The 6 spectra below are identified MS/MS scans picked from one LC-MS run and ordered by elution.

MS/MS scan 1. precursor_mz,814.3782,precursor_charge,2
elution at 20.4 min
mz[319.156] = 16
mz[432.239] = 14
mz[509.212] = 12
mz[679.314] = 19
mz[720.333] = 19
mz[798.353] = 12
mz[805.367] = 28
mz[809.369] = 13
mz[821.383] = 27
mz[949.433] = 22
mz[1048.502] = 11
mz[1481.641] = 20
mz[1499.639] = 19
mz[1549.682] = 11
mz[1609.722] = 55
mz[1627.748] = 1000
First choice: KC(cam)GYAVQTQC(cam)IDGK (0.99)
Assignments:
mz[319.156] = 16 = y3
mz[432.239] = 14 = y4
mz[509.212] = 12 = b4
mz[679.314] = 19 = b6
mz[720.333] = 19 = y6
mz[798.353] = 12 = unknown
mz[805.367] = 28 = precursor-H2O++
mz[809.369] = 13 = unknown
mz[821.383] = 27 = y7
mz[949.433] = 22 = y8
mz[1048.502] = 11 = y9
mz[1481.641] = 20 = b13
mz[1499.639] = 19 = y13
mz[1549.682] = 11 = unknown
mz[1609.722] = 55 = unknown
mz[1627.748] = 1000 = precursor

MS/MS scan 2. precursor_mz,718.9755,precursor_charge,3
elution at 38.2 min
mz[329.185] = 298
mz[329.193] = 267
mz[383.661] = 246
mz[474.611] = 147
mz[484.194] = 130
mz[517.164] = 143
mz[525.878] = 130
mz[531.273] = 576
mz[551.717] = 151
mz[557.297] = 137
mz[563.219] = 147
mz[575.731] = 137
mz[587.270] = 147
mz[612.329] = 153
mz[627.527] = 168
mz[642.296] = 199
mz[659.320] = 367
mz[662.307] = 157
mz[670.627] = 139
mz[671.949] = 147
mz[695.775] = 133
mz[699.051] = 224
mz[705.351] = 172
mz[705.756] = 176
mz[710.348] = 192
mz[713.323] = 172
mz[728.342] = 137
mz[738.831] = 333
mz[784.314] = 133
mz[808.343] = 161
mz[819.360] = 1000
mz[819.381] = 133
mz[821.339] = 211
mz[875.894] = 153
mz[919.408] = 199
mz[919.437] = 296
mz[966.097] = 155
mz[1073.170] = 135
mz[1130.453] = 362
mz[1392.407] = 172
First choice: EQM(ox)YIHC(cam)STAVC(cam)QAMPGR (0.90)
Assignments:
mz[329.185] = 298 = unknown
mz[329.193] = 267 = y3
mz[383.661] = 246 = unknown
mz[474.611] = 147 = unknown
mz[484.194] = 130 = unknown
mz[517.164] = 143 = unknown
mz[525.878] = 130 = unknown
mz[531.273] = 576 = y5
mz[551.717] = 151 = unknown
mz[557.297] = 137 = unknown
mz[563.219] = 147 = unknown
mz[575.731] = 137 = unknown
mz[587.270] = 147 = unknown
mz[612.329] = 153 = unknown
mz[627.527] = 168 = unknown
mz[642.296] = 199 = unknown
mz[659.320] = 367 = unknown
mz[662.307] = 157 = unknown
mz[670.627] = 139 = unknown
mz[671.949] = 147 = unknown
mz[695.775] = 133 = unknown
mz[699.051] = 224 = unknown
mz[705.351] = 172 = unknown
mz[705.756] = 176 = unknown
mz[710.348] = 192 = unknown
mz[713.323] = 172 = unknown
mz[728.342] = 137 = unknown
mz[738.831] = 333 = unknown
mz[784.314] = 133 = unknown
mz[808.343] = 161 = unknown
mz[819.360] = 1000 = y7
mz[819.381] = 133 = unknown
mz[821.339] = 211 = unknown
mz[875.894] = 153 = y15++
mz[919.408] = 199 = unknown
mz[919.437] = 296 = unknown
mz[966.097] = 155 = unknown
mz[1073.170] = 135 = unknown
mz[1130.453] = 362 = unknown
mz[1392.407] = 172 = unknown

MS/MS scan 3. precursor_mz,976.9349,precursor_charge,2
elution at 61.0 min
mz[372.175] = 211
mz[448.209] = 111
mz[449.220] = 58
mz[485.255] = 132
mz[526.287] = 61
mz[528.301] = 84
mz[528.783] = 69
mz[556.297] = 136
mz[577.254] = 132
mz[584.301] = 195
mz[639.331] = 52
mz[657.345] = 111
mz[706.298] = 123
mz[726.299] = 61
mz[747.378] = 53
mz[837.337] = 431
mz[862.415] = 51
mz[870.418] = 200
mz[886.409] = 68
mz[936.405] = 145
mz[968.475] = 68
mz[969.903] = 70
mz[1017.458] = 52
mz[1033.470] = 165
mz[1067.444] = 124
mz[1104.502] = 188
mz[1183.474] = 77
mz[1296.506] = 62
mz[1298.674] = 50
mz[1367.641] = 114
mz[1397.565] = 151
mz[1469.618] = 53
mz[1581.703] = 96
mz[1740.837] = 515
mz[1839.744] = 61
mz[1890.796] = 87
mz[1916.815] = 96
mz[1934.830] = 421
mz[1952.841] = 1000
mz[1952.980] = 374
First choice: LEELATNDMVMEEADSR (0.99)
Assignments:
mz[372.175] = 211 = b3
mz[448.209] = 111 = y4
mz[449.220] = 58 = unknown
mz[485.255] = 132 = b4
mz[526.287] = 61 = unknown
mz[528.301] = 84 = a5
mz[528.783] = 69 = unknown
mz[556.297] = 136 = b5
mz[577.254] = 132 = y5
mz[584.301] = 195 = unknown
mz[639.331] = 52 = b6-H2O
mz[657.345] = 111 = b6
mz[706.298] = 123 = y6
mz[726.299] = 61 = y13-NH3++
mz[747.378] = 53 = unknown
mz[837.337] = 431 = y7
mz[862.415] = 51 = unknown
mz[870.418] = 200 = unknown
mz[886.409] = 68 = b8
mz[936.405] = 145 = y8
mz[968.475] = 68 = unknown
mz[969.903] = 70 = unknown
mz[1017.458] = 52 = b9
mz[1033.470] = 165 = unknown
mz[1067.444] = 124 = y9
mz[1104.502] = 188 = unknown
mz[1183.474] = 77 = unknown
mz[1296.506] = 62 = y11
mz[1298.674] = 50 = unknown
mz[1367.641] = 114 = unknown
mz[1397.565] = 151 = y12
mz[1469.618] = 53 = unknown
mz[1581.703] = 96 = y14
mz[1740.837] = 515 = unknown
mz[1839.744] = 61 = y16
mz[1890.796] = 87 = unknown
mz[1916.815] = 96 = unknown
mz[1934.830] = 421 = unknown
mz[1952.841] = 1000 = precursor
mz[1952.980] = 374 = unknown

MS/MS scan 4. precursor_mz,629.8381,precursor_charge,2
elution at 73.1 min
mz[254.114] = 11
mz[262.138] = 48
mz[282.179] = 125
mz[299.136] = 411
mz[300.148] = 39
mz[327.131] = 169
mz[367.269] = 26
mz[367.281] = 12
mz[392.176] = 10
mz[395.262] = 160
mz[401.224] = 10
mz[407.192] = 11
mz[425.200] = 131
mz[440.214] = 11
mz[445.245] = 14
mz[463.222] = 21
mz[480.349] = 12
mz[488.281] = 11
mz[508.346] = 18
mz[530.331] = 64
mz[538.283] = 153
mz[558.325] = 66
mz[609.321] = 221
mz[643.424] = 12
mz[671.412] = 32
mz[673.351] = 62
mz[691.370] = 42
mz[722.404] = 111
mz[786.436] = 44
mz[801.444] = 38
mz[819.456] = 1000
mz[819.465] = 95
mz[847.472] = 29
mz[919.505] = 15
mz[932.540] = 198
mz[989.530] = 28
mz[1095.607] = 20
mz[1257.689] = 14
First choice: YYIPLALYDK (0.99)
Assignments:
mz[254.114] = 11 = unknown
mz[262.138] = 48 = y2
mz[282.179] = 125 = int(PLA)
mz[299.136] = 411 = a2
mz[300.148] = 39 = unknown
mz[327.131] = 169 = b2
mz[367.269] = 26 = unknown
mz[367.281] = 12 = unknown
mz[392.176] = 10 = unknown
mz[395.262] = 160 = int(IPLA)
mz[401.224] = 10 = y7-H2O++
mz[407.192] = 11 = y3-H2O
mz[425.200] = 131 = y3
mz[440.214] = 11 = b3
mz[445.245] = 14 = unknown
mz[463.222] = 21 = unknown
mz[480.349] = 12 = unknown
mz[488.281] = 11 = unknown
mz[508.346] = 18 = unknown
mz[530.331] = 64 = unknown
mz[538.283] = 153 = y4
mz[558.325] = 66 = int(PLALY)
mz[609.321] = 221 = y5
mz[643.424] = 12 = unknown
mz[671.412] = 32 = unknown
mz[673.351] = 62 = int(PLALYD)
mz[691.370] = 42 = unknown
mz[722.404] = 111 = y6
mz[786.436] = 44 = unknown
mz[801.444] = 38 = y7-H2O
mz[819.456] = 1000 = y7
mz[819.465] = 95 = unknown
mz[847.472] = 29 = unknown
mz[919.505] = 15 = unknown
mz[932.540] = 198 = y8
mz[989.530] = 28 = unknown
mz[1095.607] = 20 = y9
mz[1257.689] = 14 = unknown

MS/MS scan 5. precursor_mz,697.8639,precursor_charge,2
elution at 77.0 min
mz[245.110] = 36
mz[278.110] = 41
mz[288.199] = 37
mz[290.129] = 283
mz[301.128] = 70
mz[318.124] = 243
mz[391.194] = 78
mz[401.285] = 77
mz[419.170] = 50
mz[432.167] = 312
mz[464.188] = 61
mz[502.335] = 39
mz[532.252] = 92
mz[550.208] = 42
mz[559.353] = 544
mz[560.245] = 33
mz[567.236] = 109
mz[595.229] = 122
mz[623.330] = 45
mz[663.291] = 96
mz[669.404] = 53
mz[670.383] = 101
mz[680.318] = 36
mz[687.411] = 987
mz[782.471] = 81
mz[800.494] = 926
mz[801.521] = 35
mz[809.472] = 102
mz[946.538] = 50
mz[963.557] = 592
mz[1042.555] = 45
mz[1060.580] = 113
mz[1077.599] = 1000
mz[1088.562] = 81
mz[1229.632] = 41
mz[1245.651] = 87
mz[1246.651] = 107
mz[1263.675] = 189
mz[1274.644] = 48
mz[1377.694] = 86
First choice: MWNYLQGTLLR (0.99)
Assignments:
mz[245.110] = 36 = unknown
mz[278.110] = 41 = int(NY)
mz[288.199] = 37 = y2
mz[290.129] = 283 = a2
mz[301.128] = 70 = int(WN)
mz[318.124] = 243 = b2
mz[391.194] = 78 = int(NYL)
mz[401.285] = 77 = y3
mz[419.170] = 50 = unknown
mz[432.167] = 312 = b3
mz[464.188] = 61 = int(WNY)
mz[502.335] = 39 = y4
mz[532.252] = 92 = unknown
mz[550.208] = 42 = unknown
mz[559.353] = 544 = y5
mz[560.245] = 33 = unknown
mz[567.236] = 109 = a4
mz[595.229] = 122 = b4
mz[623.330] = 45 = unknown
mz[663.291] = 96 = unknown
mz[669.404] = 53 = y6-H2O
mz[670.383] = 101 = y6-NH3
mz[680.318] = 36 = unknown
mz[687.411] = 987 = y6
mz[782.471] = 81 = unknown
mz[800.494] = 926 = y7
mz[801.521] = 35 = unknown
mz[809.472] = 102 = unknown
mz[946.538] = 50 = y8-NH3
mz[963.557] = 592 = y8
mz[1042.555] = 45 = unknown
mz[1060.580] = 113 = y9-NH3
mz[1077.599] = 1000 = y9
mz[1088.562] = 81 = unknown
mz[1229.632] = 41 = unknown
mz[1245.651] = 87 = unknown
mz[1246.651] = 107 = y10-NH3
mz[1263.675] = 189 = y10
mz[1274.644] = 48 = unknown
mz[1377.694] = 86 = unknown

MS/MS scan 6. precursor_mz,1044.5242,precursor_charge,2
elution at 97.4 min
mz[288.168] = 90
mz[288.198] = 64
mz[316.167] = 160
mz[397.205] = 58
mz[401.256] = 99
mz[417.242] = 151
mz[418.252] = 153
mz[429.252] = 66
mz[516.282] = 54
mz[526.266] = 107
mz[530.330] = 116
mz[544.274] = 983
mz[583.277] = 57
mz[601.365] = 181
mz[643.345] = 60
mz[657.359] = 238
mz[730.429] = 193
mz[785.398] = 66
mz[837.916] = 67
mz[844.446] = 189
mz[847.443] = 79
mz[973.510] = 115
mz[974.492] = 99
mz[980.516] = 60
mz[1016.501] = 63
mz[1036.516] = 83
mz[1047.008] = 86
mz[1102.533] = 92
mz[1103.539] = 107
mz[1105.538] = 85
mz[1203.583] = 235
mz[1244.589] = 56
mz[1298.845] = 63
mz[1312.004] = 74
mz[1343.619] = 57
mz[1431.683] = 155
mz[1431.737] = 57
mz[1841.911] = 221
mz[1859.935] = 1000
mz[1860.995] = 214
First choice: (ac)-SVPAFIDITEEDQALELR (0.99)
Assignments:
mz[288.168] = 90 = unknown
mz[288.198] = 64 = y2
mz[316.167] = 160 = int(PAF)
mz[397.205] = 58 = b4
mz[401.256] = 99 = unknown
mz[417.242] = 151 = y3
mz[418.252] = 153 = unknown
mz[429.252] = 66 = unknown
mz[516.282] = 54 = a5
mz[526.266] = 107 = b5-H2O
mz[530.330] = 116 = y4
mz[544.274] = 983 = b5
mz[583.277] = 57 = unknown
mz[601.365] = 181 = y5
mz[643.345] = 60 = unknown
mz[657.359] = 238 = b6
mz[730.429] = 193 = unknown
mz[785.398] = 66 = unknown
mz[837.916] = 67 = y14-NH3++
mz[844.446] = 189 = y7
mz[847.443] = 79 = unknown
mz[973.510] = 115 = y8
mz[974.492] = 99 = unknown
mz[980.516] = 60 = unknown
mz[1016.501] = 63 = unknown
mz[1036.516] = 83 = unknown
mz[1047.008] = 86 = unknown
mz[1102.533] = 92 = y9
mz[1103.539] = 107 = y9 M+1
mz[1105.538] = 85 = unknown
mz[1203.583] = 235 = y10
mz[1244.589] = 56 = b11
mz[1298.845] = 63 = unknown
mz[1312.004] = 74 = unknown
mz[1343.619] = 57 = unknown
mz[1431.683] = 155 = y12
mz[1431.737] = 57 = unknown
mz[1841.911] = 221 = y16-H2O
mz[1859.935] = 1000 = y16
mz[1860.995] = 214 = unknown

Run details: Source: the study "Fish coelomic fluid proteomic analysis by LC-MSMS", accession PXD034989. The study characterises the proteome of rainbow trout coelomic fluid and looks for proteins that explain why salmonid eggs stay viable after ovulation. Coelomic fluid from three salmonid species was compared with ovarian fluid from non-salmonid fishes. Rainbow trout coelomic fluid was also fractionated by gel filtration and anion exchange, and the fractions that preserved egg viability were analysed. Protease: trypsin. The measurements were made on timsTOF Pro.